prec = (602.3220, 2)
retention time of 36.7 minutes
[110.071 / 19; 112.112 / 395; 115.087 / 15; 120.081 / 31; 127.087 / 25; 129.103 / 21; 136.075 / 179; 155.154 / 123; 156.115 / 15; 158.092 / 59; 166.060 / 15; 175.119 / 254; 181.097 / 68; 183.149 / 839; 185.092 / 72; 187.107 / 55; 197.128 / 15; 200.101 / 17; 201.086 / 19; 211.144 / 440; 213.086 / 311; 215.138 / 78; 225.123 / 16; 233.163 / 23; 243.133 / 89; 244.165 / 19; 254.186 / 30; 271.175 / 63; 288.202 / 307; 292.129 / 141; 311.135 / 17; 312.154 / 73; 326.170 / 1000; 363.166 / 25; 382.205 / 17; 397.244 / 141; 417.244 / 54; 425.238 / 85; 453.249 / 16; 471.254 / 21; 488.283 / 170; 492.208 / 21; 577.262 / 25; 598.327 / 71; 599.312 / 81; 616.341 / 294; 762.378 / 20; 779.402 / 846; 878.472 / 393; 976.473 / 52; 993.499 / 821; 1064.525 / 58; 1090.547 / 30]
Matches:
- (+26)-LADVYQAELR (prob. 85%)
PTMs: an acetaldehyde adduct on the N-terminus
Calculated monoisotopic mass: 1202.6295 Da
Precursor error: -0.1 ppm
Protein's organism: Homo sapiens
Precursor neutral mass: 1202.629 Da
Residues the ladder does not order: none
Marked peaks: 326.170 = b3, 779.402 = y6, 183.149 = a2, 993.499 = y8, 211.144 = b2, 112.112 = a1, 878.472 = y7, 288.202 = y2, 616.341 = y5, 175.119 = y1, 136.075 = imm. Y, 488.283 = y4, 292.129 = int(YQ), 397.244 = a4, 243.133 = int(EL), 425.238 = b4, 599.312 = y5-NH3, 215.138 = int(EL-CO), 598.327 = y5-H2O, 271.175 = y2-NH3, 158.092 = y1-NH3, 1064.525 = y9, 417.244 = y3, 976.473 = y8-NH3, 363.166 = int(YQA), 492.208 = int(YQAE), 471.254 = y4-NH3, 762.378 = y6-NH3, 201.086 = int(AE), 200.101 = int(QA), 225.123 = int(EL-H2O)

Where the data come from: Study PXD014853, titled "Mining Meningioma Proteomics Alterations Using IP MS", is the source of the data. Derived from Homo sapiens. Recorded for this sample: material: brain tumor tissue lysate; treatment: immunoprecipitation with anti-ANXA2 antibody; extract: ANXA2 immunoprecipitate, SDS-PAGE separated. Enzyme: trypsin. Which instrument and fragmentation? Q Exactive and HCD.